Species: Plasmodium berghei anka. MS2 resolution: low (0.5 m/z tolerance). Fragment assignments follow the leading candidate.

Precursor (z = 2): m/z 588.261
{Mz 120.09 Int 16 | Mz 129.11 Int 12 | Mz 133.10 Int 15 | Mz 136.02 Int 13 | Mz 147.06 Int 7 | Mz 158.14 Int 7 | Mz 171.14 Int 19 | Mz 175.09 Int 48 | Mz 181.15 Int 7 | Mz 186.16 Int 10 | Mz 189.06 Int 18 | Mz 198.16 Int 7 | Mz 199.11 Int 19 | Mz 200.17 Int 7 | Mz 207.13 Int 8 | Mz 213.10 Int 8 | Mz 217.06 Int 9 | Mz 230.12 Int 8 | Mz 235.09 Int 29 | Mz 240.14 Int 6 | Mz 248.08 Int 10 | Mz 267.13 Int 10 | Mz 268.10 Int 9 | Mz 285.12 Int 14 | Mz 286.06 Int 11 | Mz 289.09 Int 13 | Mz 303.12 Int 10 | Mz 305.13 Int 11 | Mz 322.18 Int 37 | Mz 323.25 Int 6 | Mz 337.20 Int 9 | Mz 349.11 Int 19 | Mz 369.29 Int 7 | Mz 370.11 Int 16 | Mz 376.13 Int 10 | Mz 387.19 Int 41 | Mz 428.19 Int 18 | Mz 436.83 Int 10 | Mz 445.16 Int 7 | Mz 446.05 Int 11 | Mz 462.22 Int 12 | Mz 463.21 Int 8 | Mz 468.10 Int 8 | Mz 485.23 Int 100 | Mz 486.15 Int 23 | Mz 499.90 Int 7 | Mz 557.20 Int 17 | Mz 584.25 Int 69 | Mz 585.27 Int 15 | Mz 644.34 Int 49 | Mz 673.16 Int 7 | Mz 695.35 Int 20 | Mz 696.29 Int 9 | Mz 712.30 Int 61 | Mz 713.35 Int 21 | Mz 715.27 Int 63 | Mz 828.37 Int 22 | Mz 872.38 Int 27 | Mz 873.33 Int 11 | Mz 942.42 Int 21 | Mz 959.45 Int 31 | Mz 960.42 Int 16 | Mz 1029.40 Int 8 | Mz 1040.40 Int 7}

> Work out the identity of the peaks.
| m/z | ion |
|---|---|
| 175.09 | y1 |
| 322.18 | y2 |
| 485.23 | y3 |
| 584.25 | y4 |
| 712.30 | y5 |
| 872.38 | y6 |
| 436.83 | y6++ |
| 959.45 | y7 |
| 217.06 | b2 |
| 158.14 | y1-NH3 |
| 305.13 | y2-NH3 |
| 695.35 | y5-NH3 |
| 942.42 | y7-NH3 |
| 1029.40 | y8-NH3 |
| 199.11 | b2-H2O |
| 446.05 | b4-H2O |
| 673.16 | b6-H2O |
| 189.06 | a2 |
| 120.09 | imm. F |
| 136.02 | imm. Y |
| 486.15 | y3 isotope |
| 585.27 | y4 isotope |
| 696.29 | y5-NH3 isotope |
| 713.35 | y5 isotope |
| 873.33 | y6 isotope |
| 960.42 | y7 isotope |

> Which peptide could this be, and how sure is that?
ESSC[+57.0215]QVYFR 99%

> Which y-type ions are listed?
y1, y2, y3, y4, y5, y6 and y7.